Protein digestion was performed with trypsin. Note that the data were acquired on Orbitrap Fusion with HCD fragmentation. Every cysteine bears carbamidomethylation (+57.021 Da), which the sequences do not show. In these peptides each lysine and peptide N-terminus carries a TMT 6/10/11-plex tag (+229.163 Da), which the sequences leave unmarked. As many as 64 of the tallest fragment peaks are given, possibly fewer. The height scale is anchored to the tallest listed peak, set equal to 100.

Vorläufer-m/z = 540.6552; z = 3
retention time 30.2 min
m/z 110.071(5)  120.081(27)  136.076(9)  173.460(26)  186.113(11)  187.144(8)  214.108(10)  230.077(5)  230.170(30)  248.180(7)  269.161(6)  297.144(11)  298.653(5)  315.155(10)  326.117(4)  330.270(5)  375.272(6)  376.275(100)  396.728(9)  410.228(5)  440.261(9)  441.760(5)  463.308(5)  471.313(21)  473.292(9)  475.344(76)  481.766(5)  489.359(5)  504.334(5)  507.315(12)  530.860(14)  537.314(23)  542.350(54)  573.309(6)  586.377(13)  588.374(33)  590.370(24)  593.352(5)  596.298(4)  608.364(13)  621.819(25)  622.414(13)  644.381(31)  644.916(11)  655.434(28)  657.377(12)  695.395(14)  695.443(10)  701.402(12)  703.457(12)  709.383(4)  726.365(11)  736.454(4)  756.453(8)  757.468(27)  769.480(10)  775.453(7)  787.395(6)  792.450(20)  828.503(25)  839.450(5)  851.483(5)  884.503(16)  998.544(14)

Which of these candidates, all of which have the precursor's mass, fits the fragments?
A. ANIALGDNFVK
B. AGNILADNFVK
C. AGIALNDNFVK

C
The counts of b and y ions that match are 8 for A, 8 for B and 11 for C.

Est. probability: 0.99
Fragment matches: y1 376.275, y2 475.344, b4 542.350, tag ion 230.170, b5 655.434, immonium F 120.081, b3 471.313, b7 884.503, b8 998.544, y3 622.414, b6 769.480, y5 851.483, y4 736.454
Further peaks fit a co-eluting peptide: DNHLLGTFDLTGIPPAPR [z=4] - y4 440.261, y5 537.314, b3 596.298, b4 709.383